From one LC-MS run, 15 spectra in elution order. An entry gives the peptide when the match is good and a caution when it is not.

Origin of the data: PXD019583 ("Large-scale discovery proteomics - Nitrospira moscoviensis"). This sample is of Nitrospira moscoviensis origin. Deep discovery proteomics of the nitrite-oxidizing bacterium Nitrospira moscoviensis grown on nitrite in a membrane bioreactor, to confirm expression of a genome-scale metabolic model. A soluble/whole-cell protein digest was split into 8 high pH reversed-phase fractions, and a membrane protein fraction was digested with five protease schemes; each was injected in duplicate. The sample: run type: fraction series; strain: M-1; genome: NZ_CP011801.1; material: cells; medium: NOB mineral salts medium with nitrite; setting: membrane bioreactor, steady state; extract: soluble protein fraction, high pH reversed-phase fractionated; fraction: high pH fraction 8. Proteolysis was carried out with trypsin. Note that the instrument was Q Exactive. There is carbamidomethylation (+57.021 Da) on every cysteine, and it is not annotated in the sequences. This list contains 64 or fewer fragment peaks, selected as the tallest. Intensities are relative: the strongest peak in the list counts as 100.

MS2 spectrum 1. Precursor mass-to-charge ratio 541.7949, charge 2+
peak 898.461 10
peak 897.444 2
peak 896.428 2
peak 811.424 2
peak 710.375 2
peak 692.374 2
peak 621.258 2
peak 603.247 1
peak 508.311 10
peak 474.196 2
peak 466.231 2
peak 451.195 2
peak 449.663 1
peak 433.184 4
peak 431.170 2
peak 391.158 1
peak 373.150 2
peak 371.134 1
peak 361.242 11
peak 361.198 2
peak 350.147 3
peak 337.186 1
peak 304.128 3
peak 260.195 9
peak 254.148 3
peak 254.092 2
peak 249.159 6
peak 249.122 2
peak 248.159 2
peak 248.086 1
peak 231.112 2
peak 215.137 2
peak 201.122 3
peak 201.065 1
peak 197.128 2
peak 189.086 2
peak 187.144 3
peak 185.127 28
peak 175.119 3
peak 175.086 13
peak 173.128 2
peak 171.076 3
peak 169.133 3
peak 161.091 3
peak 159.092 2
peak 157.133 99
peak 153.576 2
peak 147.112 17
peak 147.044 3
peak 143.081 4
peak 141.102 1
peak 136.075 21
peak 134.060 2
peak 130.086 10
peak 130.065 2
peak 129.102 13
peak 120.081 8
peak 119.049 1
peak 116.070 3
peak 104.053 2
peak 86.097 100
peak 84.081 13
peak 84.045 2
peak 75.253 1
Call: ALSTW(ox)FTLK - 75%
Peak labels: 84.081: imm(K-NH3), 86.097: imm(L/I), 120.081: imm(F), 129.102: y1-H2O, 130.086: y1-NH3, 147.112: y1, 157.133: a2, 159.092: imm(W), 161.091: int(ST-CO), 171.076: int(ST-H2O), 173.128: int(LS-CO), 185.127: b2, 187.144: int(TL-CO), 189.086: int(ST), 197.128: int(TL-H2O), 201.122: int(LS), 215.137: int(TL), 231.112: int(FT-H2O), 249.122: int(FT), 254.148: b3-H2O, 260.195: y2, 304.128: int(TW(ox)), 350.147: int(W(ox)F), 361.242: y3, 373.150: int(STW(ox)-H2O), 391.158: int(STW(ox)), 433.184: int(TW(ox)F-H2O), 451.195: int(TW(ox)F), 508.311: y4, 692.374: y5-H2O, 811.424: y6, 898.461: y7

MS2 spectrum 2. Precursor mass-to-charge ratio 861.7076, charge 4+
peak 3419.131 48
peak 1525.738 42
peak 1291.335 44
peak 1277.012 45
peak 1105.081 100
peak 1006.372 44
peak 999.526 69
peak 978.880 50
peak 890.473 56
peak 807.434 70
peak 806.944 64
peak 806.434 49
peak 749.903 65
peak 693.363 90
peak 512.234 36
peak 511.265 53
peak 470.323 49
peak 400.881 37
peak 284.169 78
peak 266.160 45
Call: AAGRPGHIFNLGHGILPSTPVDHVAATIEMVHK at M+1 - 60%
Peak labels: 266.160: y2-H2O, 284.169: y2, 511.265: b10 2+, 693.363: b14 2+, 749.903: b15 2+, 806.434: b16 2+, 890.473: b9-NH3, 999.526: y9

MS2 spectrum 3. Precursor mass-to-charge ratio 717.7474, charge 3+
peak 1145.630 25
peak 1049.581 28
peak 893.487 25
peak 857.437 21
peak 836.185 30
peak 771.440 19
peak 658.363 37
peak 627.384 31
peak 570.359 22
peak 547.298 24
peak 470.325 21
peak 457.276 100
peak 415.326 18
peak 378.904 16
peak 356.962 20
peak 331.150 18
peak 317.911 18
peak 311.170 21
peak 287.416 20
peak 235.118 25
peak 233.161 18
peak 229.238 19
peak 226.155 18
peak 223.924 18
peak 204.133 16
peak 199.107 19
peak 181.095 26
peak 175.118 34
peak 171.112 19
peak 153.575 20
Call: HPNPVIPTPTGLSVIGLPGVGK at M+1 - 90%
Mods: none
Peak labels: 204.133: y2, 235.118: b2, 311.170: int(NPV), 331.150: b3-H2O, 457.276: y5, 570.359: y6, 627.384: y7, 658.363: b6

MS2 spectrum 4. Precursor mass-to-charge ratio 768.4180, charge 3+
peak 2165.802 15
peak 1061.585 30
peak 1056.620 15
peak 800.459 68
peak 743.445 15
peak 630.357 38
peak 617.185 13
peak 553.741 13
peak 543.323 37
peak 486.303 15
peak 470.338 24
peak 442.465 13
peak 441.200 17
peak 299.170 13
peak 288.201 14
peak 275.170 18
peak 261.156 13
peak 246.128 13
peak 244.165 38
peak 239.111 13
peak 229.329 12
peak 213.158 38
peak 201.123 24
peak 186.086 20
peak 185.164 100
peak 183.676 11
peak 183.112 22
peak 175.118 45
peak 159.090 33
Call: TKGVAVISAEDAVNFGLSGPTLR at M+1 - 90%
Mods: none
Peak labels: 175.118: y1, 288.201: y2, 486.303: y4, 543.323: y5, 630.357: y6, 743.445: y7, 800.459: y8, 1061.585: y10

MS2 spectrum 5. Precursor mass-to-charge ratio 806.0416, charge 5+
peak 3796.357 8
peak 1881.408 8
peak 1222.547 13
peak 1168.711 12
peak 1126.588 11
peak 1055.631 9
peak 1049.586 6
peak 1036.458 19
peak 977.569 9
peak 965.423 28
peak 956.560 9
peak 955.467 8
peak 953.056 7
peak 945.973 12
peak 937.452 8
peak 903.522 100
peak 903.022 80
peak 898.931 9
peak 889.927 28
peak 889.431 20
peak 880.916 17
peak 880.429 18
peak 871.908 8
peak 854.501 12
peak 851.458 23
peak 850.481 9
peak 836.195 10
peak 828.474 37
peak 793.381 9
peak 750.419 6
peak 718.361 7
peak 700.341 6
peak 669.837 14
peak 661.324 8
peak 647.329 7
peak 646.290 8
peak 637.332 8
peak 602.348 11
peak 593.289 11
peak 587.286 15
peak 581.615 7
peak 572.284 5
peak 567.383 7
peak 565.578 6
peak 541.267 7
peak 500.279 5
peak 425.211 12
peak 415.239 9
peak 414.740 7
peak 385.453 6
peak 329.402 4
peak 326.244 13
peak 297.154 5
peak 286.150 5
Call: QNVHTHLQHATAPWSSLLVVPPGATAAALVKPPAGFALR at M+2 - 45% or QN(deam)VHTHLQHATAPWSSLLVVPPGATAAALVKPPAGFALR at M+1 - 10%
Peak labels, taking the likeliest candidate: 326.244: int(LLV), 414.740: y8 2+, 415.239: y8 2+ isotope, 541.267: b14 3+, 602.348: y19 3+, 661.324: b12-NH3 2+, 669.837: b12 2+, 718.361: b13 2+, 828.474: y8, 854.501: y18 2+, 889.431: b16-H2O 2+, 889.927: b16-NH3 2+, 903.022: y19 2+, 903.522: y19 2+ isotope, 945.973: b17-H2O 2+, 956.560: y9, 1055.631: y10, 1168.711: y11

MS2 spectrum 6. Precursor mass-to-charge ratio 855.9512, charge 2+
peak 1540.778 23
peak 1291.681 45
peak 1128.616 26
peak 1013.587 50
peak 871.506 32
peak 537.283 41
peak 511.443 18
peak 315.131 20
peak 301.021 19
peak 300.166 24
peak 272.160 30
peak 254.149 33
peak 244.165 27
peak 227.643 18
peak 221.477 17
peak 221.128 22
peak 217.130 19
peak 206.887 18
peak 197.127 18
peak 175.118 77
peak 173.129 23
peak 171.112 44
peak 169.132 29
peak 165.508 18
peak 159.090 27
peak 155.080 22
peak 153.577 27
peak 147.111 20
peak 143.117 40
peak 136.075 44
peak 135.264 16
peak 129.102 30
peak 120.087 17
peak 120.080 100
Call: GITFYDAAYHVLALR at M+1 - 99%
Mods: none
Peak labels: 120.080: imm(F), 136.075: imm(Y), 143.117: a2, 171.112: b2, 175.118: y1, 244.165: a3, 254.149: b3-H2O, 272.160: b3, 871.506: y7, 1013.587: y9, 1128.616: y10, 1291.681: y11

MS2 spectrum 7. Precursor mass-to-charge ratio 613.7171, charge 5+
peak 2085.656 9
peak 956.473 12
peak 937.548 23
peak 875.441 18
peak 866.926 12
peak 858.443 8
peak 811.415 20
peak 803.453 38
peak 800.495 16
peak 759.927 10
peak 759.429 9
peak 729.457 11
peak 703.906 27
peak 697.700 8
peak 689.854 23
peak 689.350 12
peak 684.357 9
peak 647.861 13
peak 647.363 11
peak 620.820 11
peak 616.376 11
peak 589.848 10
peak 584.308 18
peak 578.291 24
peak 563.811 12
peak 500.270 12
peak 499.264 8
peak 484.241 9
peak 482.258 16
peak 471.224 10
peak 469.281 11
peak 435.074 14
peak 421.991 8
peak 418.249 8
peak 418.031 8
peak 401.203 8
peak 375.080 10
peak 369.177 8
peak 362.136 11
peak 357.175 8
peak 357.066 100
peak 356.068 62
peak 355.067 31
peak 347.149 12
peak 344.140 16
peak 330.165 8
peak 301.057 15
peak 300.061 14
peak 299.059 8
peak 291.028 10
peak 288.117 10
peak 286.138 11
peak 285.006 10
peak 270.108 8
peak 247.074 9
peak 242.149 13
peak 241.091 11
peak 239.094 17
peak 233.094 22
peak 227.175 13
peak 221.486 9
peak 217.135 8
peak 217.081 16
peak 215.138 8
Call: LLTDATLDMLNLQMLHDHLATVADSRR at M+1 - 55%
Peak labels: 227.175: b2, 418.249: y3, 620.820: y11 2+, 689.350: y12 2+, 689.854: y12 2+ isotope, 811.415: y14 2+, 858.443: y8-NH3, 866.926: y15-NH3 2+, 875.441: y15 2+, 956.473: b9-H2O

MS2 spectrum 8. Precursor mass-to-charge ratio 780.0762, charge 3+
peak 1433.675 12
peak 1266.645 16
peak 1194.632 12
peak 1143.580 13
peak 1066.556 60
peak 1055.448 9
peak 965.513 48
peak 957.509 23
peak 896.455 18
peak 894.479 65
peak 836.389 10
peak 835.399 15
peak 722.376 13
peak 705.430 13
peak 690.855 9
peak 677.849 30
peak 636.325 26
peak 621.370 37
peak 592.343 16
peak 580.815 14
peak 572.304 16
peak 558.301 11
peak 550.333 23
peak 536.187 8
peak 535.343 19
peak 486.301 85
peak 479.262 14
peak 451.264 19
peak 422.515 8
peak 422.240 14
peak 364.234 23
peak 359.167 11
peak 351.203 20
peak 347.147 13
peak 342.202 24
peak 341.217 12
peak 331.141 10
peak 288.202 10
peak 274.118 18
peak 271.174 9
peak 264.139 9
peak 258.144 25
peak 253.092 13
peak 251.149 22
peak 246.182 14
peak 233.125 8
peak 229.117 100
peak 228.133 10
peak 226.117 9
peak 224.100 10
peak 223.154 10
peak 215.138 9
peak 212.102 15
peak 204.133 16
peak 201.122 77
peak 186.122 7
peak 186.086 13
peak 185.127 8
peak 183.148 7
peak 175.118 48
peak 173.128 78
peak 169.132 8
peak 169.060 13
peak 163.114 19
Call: VEILHLHDWQTALCAVYLR at M+1 - 99%
Mods: only the fixed ones
Peak labels: 175.118: y1, 185.127: int(AL), 201.122: a2, 223.154: int(LH-CO), 229.117: b2, 251.149: int(LH), 253.092: int(HD), 271.174: y2-NH3, 288.202: y2, 331.141: int(CAV), 342.202: b3, 364.234: int(ILH), 451.264: y3, 479.262: b8 2+, 550.333: y4, 572.304: b9 2+, 592.343: b5, 621.370: y5, 636.325: b10 2+, 677.849: b11-H2O 2+, 690.855: y11 2+, 705.430: b6, 722.376: b12 2+, 894.479: y7, 957.509: b8, 965.513: y8, 1066.556: y9, 1143.580: b9, 1194.632: y10

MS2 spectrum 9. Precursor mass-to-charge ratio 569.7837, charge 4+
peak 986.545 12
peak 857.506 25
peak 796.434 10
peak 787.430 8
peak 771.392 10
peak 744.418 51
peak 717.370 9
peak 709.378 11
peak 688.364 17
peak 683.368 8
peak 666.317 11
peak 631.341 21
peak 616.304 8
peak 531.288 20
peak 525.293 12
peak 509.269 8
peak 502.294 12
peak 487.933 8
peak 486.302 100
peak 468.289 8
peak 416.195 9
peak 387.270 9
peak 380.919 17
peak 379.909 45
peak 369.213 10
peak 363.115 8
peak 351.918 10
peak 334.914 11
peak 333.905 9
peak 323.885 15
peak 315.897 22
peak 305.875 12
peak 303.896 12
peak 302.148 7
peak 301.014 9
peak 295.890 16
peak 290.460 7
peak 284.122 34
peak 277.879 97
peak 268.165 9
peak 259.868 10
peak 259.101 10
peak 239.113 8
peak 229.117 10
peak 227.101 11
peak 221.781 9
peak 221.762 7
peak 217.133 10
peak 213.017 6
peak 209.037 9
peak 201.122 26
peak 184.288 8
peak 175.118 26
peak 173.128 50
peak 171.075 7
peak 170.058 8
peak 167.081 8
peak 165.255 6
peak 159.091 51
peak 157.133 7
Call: SLGPFNPGIWSGNIM(ox)SDPTLR at M+1 - 75%
Peak labels: 159.091: imm(W), 173.128: a2, 175.118: y1, 201.122: b2, 259.101: int(SGN), 268.165: int(LGP), 302.148: int(GPF), 468.289: y4-H2O, 486.302: y4, 616.304: b6, 688.364: y6, 771.392: y7-CH4SO

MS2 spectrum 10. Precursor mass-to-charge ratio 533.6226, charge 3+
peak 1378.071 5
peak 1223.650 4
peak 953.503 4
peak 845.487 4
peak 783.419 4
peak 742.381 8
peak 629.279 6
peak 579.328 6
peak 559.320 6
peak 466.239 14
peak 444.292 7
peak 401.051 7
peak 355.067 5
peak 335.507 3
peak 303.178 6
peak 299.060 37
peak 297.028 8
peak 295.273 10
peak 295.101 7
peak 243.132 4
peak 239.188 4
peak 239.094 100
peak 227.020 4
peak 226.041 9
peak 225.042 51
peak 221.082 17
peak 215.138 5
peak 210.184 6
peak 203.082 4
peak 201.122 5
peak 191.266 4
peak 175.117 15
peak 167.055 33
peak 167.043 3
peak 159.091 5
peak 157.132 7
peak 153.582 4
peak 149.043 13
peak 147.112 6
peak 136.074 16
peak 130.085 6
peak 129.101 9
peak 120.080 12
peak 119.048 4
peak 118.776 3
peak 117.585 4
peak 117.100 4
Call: ELVQTLTAYLYGAR at M+1 - 90%
Mods: none
Peak labels: 136.074: imm(Y), 175.117: y1, 215.138: a2, 243.132: b2, 303.178: y3, 466.239: y4, 579.328: y5, 742.381: y6

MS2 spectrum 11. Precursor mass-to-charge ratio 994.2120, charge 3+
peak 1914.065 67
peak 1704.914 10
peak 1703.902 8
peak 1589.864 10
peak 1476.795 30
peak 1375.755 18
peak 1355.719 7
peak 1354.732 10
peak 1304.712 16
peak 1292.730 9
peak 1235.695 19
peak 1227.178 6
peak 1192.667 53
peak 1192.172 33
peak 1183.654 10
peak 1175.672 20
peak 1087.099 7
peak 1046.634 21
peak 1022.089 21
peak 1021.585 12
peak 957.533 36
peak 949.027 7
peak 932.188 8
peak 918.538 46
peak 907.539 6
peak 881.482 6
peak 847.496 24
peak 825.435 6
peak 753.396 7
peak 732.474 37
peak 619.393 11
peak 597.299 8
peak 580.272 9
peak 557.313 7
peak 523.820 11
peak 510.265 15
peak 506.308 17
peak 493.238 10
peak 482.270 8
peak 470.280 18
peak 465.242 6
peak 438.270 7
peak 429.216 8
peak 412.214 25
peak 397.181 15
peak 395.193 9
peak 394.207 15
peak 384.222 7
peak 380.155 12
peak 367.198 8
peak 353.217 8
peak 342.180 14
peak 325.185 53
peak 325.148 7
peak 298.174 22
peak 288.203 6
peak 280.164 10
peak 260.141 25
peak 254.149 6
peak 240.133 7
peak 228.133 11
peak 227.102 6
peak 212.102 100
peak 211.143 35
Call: ANPNLSPLMKPLNLTAEEKADLIAFLR at M+1 - 99%
Mods: none
Peak labels: 211.143: int(PL), 212.102: int(NP), 228.133: int(NL), 260.141: int(MK), 280.164: int(LSP-H2O), 288.203: y2, 298.174: int(LSP), 325.185: int(PNL), 380.155: b4-NH3, 397.181: b4, 412.214: int(PNLS), 429.216: int(SPLM), 438.270: int(PLNL), 470.280: int(PLMK), 482.270: a5, 493.238: b5-NH3, 506.308: y4, 510.265: b5, 523.820: y9 2+, 580.272: b6-NH3, 597.299: b6, 619.393: y5, 732.474: y6, 847.496: y7, 918.538: y8, 932.188: y25 3+, 949.027: y17-NH3 2+, 957.533: y17 2+, 1021.585: y18 2+, 1022.089: y18 2+ isotope, 1046.634: y9, 1087.099: y19 2+, 1175.672: y10, 1183.654: y21-NH3 2+, 1192.172: y21 2+, 1192.667: y21 2+ isotope, 1227.178: y22-NH3 2+, 1235.695: y22 2+, 1304.712: y11, 1375.755: y12, 1476.795: y13, 1589.864: y14, 1914.065: y17

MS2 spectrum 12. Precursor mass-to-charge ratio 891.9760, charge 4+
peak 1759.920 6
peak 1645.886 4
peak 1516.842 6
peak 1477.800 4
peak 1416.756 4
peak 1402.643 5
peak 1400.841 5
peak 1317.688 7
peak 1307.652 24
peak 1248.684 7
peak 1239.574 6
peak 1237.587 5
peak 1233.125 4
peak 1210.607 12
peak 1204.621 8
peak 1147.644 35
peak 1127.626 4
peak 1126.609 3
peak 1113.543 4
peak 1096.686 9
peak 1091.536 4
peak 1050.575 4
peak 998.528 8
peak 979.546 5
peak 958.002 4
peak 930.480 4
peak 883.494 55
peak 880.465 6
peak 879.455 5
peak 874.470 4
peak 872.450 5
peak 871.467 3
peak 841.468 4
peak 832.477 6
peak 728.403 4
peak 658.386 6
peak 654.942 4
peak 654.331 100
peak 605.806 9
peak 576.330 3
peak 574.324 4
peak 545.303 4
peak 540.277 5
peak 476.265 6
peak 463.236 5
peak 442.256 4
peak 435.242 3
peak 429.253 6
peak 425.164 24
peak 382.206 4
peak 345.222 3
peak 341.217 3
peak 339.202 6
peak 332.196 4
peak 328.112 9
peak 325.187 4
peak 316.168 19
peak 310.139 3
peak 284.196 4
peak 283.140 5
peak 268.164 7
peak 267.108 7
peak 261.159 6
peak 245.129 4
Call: AVIGTATGGLPEVIVHEETGLLVPPDDPGALAEAVR at M+1 - 90%
Mods: none
Peak labels: 267.108: int(HE), 268.164: int(GLP), 284.196: b3, 310.139: int(PPD), 325.187: int(GGLP), 328.112: int(PDD), 339.202: int(PGAL), 341.217: b4, 345.222: y3, 425.164: int(PPDD), 442.256: y9 2+, 545.303: y5, 605.806: y12 2+, 654.331: y13 2+, 658.386: y6, 728.403: b9, 841.468: b10, 883.494: y9, 998.528: y10, 1113.543: y11, 1210.607: y12, 1307.652: y13, 1645.886: b34 2+

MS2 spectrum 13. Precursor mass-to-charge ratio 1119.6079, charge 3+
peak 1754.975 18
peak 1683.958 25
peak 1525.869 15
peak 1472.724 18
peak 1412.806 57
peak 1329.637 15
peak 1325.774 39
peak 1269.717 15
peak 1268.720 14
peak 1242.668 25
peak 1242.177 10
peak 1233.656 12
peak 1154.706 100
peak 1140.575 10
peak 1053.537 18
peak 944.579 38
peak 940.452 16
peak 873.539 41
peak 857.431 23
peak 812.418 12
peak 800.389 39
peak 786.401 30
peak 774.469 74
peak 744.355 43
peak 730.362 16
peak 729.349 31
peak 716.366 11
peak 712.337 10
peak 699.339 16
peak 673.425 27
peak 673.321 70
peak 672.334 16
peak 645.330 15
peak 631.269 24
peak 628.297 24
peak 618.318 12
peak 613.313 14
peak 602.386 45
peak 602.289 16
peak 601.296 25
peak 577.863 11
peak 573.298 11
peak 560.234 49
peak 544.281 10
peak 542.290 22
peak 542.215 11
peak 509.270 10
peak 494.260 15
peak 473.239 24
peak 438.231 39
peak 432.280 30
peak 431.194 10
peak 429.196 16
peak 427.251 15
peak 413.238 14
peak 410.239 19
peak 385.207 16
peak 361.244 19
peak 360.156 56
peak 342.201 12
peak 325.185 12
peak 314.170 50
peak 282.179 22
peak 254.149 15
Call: AEIMDLIAP(ox)SGPVYQAGTLSGNPLAVTAGLATLK at M+1 - 45% or AEIMDLIAPSGP(ox)VYQAGTLSGNPLAVTAGLATLK at M+1 - 45%
Peak labels, taking the likeliest candidate: 254.149: int(GPV), 282.179: int(PLA), 314.170: b3, 325.185: int(NPL), 342.201: int(DLI), 360.156: int(IMD), 361.244: y3, 385.207: int(IAP(ox)S), 413.238: int(DLIA), 432.280: y4, 473.239: int(IMDL), 560.234: b5, 577.863: y12 2+, 602.386: y6, 645.330: a6, 673.321: b6, 673.425: y7, 774.469: y8, 786.401: b7, 857.431: b8, 873.539: y9, 944.579: y10, 1154.706: y12, 1325.774: y14, 1412.806: y15, 1683.958: y18, 1754.975: y19

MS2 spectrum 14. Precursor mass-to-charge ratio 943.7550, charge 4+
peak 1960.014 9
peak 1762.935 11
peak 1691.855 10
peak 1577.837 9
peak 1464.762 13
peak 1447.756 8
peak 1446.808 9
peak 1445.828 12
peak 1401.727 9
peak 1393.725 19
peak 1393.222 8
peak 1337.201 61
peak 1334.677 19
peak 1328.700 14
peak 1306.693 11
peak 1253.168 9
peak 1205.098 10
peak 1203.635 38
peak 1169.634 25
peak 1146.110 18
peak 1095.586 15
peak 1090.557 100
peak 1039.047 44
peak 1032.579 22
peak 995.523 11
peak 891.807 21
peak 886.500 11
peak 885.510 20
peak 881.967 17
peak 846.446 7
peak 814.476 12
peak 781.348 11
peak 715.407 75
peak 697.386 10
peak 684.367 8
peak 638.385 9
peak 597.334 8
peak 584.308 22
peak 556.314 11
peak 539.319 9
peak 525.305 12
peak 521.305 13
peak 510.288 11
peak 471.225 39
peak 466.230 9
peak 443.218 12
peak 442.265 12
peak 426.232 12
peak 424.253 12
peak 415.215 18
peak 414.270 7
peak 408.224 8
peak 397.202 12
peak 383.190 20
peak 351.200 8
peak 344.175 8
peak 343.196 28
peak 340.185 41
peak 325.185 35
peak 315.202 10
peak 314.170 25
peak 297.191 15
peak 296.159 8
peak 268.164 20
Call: GATLVTIEALEPAVDTISNIANLASHHFAVPTTQLR at M+1 - 99%
Mods: none
Peak labels: 268.164: int(PAV), 296.159: int(IEA-H2O), 314.170: int(IEA), 315.202: a4, 325.185: b4-H2O, 340.185: int(LEP), 343.196: b4, 383.190: int(PAVD), 414.270: a5, 415.215: int(TIEA), 424.253: b5-H2O, 442.265: b5, 525.305: b6-H2O, 638.385: b7-H2O, 715.407: y6, 814.476: y7, 846.446: y15 2+, 881.967: y16 2+, 885.510: y8, 891.807: y25 3+, 995.523: y18 2+, 1032.579: y9, 1039.047: y19 2+, 1095.586: y20 2+, 1146.110: y21 2+, 1169.634: y10, 1203.635: y22 2+, 1253.168: y23 2+, 1306.693: y11, 1328.700: y25-NH3 2+, 1337.201: y25 2+, 1393.222: y26-NH3 2+, 1393.725: y12, 1401.727: y26 2+, 1464.762: y13, 1577.837: y14, 1762.935: y16

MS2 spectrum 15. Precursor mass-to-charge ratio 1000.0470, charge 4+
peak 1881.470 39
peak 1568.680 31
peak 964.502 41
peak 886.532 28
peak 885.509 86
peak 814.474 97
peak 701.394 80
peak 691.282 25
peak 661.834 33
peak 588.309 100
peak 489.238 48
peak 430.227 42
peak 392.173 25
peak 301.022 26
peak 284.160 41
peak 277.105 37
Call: LSTQPSGPPVTSSTLYDLASLTKPLATVTALALLVQEGR at M+1 - 60%
Peak labels: 284.160: b3-H2O, 430.227: b4, 489.238: y4, 588.309: y5, 701.394: y6, 814.474: y7, 885.509: y8, 964.502: b10